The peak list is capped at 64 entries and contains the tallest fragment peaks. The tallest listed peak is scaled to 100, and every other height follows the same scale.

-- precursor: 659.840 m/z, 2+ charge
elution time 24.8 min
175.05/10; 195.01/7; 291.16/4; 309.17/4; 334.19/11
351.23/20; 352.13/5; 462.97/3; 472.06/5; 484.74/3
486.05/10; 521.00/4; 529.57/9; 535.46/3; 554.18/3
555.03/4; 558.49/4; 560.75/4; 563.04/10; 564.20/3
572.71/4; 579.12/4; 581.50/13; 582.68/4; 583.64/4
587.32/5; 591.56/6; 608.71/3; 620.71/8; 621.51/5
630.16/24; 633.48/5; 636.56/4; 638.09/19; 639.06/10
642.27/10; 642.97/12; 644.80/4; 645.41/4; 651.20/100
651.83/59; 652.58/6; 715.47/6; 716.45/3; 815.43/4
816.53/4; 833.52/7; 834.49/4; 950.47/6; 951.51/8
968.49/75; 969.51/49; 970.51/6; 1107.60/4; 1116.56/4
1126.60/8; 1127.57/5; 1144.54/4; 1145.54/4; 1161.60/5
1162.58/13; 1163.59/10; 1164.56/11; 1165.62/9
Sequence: HGRPGVGATHSSR, probability 99%
Modified residues: none | Calculated monoisotopic mass: 1317.6650 Da | Intensity explained: 55% | Bond coverage: 5 of 12 | Observed mass: 1317.665 Da | Order taken from the database: H1-G2, P4-T9, H10-S11
Explained peaks: precursor-H2O(2+) = 651.20, y10 = 968.49, y10 13C = 969.51, b3 = 351.23, b3-NH3 = 334.19, y12-NH3 = 1164.56, y11(2+) = 563.04, y1 = 175.05, y4 = 486.05, b11(2+) = 529.57, y12-NH3 13C = 1165.62, y10-NH3 = 951.51, b12-H2O = 1126.60, b9 = 833.52, b2 = 195.01, y10-H2O = 950.47, b3 13C = 352.13, a12 = 1116.56, b12 = 1144.54, y11-NH3 = 1107.60, b9-NH3 = 816.53, b9 13C = 834.49, b9-H2O = 815.43, y10(2+) = 484.74

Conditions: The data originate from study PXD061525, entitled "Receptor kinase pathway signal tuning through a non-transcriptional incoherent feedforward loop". The sample analysed here came from Arabidopsis thaliana. Conditions of this sample: treatment: CLE45 peptide; material: roots; dose: 20 nM; time: 3 h treatment; extract: anti-GFP immunoprecipitate, gel lane 15-250 kDa. Cleavage enzyme: trypsin. Spectrometer: Orbitrap Fusion. Fragment masses are of low resolution, good to about 0.5 m/z.